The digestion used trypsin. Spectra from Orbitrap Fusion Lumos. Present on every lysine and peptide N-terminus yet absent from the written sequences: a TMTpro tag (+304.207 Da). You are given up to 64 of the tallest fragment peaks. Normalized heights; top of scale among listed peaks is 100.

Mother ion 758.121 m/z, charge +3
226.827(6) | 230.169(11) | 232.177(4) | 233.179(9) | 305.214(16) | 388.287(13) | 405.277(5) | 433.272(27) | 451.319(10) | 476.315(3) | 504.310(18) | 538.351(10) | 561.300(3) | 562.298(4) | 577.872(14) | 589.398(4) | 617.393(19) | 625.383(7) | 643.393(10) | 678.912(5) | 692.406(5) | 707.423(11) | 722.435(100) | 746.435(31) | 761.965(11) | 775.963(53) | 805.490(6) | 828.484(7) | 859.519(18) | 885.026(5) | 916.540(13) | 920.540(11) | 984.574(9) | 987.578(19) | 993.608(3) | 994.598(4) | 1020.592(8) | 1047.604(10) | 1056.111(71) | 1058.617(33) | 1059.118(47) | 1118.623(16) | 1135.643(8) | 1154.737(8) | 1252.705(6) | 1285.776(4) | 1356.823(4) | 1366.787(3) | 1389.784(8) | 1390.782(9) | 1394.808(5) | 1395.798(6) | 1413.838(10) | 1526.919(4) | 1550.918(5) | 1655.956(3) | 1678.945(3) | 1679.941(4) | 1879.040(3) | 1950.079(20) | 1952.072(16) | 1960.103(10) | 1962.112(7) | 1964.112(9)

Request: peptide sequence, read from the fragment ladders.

The precursor at m/z 758.121 with charge 3+ has a neutral mass of 2271.341 Da.

We read the y series from the C-terminus, starting from water plus a proton (19.018):
y1 451.319: +432.301 = K(+304.21)
y2 538.351: +87.032 = S
y3 625.383: +87.032 = S
y4 722.435: +97.052 = P
y5 1154.737: +432.302 = K(+304.21)
y6 1285.776: +131.039 = M
y7 1356.823: +71.047 = A
y8 1413.838: +57.015 = G
y9 1526.919: +113.081 = L/I
y10 1655.956: +129.037 = E
Delta mass, final y ion to intact peptide (MH+): 616.39 = a mass that would fit R + R, after taking off the terminal +304.21

The b ions, taken from the N-terminus, build up from a proton (1.007):
b1 433.272: +432.265 = Q with the terminal +304.21
b2 504.310: +71.038 = A
b3 617.393: +113.083 = L/I
b4 746.435: +129.042 = E
b5 859.519: +113.084 = L/I
b6 916.540: +57.021 = G
b7 987.578: +71.038 = A
b8 1118.623: +131.045 = M
b9 1550.918: +432.295 = K(+304.21)

The peptide in the match is QALELGAMKPSSK, at 2271.344 Da by calculation. The steps do not tell L from I, so the letters chosen there are not shown by the ladders.

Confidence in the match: secure, 99%
Peak assignments: 451.319 (y1) | 538.351 (y2) | 625.383 (y3) | 722.435 (y4) | 1154.737 (y5) | 577.872 (y5++) | 1285.776 (y6) | 643.393 (y6++) | 1356.823 (y7) | 678.912 (y7++) | 1413.838 (y8) | 707.423 (y8++) | 1526.919 (y9) | 1655.956 (y10) | 828.484 (y10++) | 885.026 (y11++) | 920.540 (y12++) | 433.272 (b1) | 504.310 (b2) | 617.393 (b3) | 746.435 (b4) | 859.519 (b5) | 916.540 (b6) | 987.578 (b7) | 1118.623 (b8) | 1550.918 (b9) | 775.963 (b9++) | 405.277 (a1) | 476.315 (a2) | 589.398 (a3) | 692.406 (internal GAMK) | 305.214 (tag ion)